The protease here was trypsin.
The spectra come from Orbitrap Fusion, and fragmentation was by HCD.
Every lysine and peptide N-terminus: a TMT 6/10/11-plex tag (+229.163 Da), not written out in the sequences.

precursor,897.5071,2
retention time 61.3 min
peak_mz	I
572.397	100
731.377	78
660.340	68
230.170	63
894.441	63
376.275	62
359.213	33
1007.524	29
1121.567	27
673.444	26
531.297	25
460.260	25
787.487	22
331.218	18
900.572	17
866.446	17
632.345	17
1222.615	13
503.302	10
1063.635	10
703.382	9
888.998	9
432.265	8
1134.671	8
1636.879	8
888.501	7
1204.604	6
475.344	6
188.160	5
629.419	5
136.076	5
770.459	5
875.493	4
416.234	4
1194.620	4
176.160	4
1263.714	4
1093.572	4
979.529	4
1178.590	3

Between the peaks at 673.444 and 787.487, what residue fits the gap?
Observed difference: 114.043. Matching residue: asparagine (N). Residue mass: 114.043.

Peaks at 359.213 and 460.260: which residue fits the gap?
The step is 101.047; threonine (T) has residue mass 101.048 and matches it.

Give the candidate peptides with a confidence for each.
ETAEAYLNTPVK - high, 99%

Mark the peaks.
376.275 = y1 | 475.344 = y2 | 572.397 = y3 | 673.444 = y4 | 787.487 = y5 | 900.572 = y6 | 1063.635 = y7 | 1134.671 = y8 | 1263.714 = y9 | 359.213 = b1 | 460.260 = b2 | 531.297 = b3 | 660.340 = b4 | 731.377 = b5 | 894.441 = b6 | 1007.524 = b7 | 1121.567 = b8 | 1222.615 = b9 | 770.459 = y5-NH3 | 1204.604 = b9-H2O | 331.218 = a1 | 432.265 = a2 | 503.302 = a3 | 632.345 = a4 | 703.382 = a5 | 866.446 = a6 | 979.529 = a7 | 1093.572 = a8 | 1194.620 = a9 | 888.501 = parent-H2O++ | 888.998 = parent-NH3++ | 136.076 = immonium Y | 230.170 = whole tag